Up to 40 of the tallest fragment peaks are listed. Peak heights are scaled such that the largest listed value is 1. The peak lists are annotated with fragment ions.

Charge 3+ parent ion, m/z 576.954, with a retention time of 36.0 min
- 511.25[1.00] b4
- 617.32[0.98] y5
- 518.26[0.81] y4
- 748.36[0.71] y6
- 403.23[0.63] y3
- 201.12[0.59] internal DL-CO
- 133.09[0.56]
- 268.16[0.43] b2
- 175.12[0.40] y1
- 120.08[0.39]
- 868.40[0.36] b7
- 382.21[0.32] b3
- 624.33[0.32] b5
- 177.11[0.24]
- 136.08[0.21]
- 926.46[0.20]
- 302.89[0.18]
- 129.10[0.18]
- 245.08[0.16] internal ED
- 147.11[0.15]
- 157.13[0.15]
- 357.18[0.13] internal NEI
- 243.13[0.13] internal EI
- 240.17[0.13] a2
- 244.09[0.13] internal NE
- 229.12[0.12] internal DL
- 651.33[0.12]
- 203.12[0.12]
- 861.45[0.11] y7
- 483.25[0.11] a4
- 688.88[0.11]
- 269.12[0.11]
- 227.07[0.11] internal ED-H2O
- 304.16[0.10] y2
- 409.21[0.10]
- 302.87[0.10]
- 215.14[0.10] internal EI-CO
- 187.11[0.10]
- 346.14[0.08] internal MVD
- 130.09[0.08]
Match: (+26)-LQNEIEDLMVDVER
ID confidence: fairly confident, 90%
Competing matches: none
PTMs: an acetaldehyde adduct on the N-terminus
Theoretical neutral mass: 1727.8400 Da
Share of listed intensity explained: 72%
Bonds covered: 11 of 13
Residues whose order the peaks leave open: L1-Q2, E6-D7

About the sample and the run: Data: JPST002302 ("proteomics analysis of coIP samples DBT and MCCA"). Source organism: Mus musculus. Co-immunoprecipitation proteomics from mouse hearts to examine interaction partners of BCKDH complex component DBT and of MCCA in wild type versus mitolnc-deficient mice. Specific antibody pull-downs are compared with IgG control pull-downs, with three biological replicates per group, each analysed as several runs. Proteins were cut into peptides with trypsin. Recorded with HCD fragmentation (instrument: Q Exactive).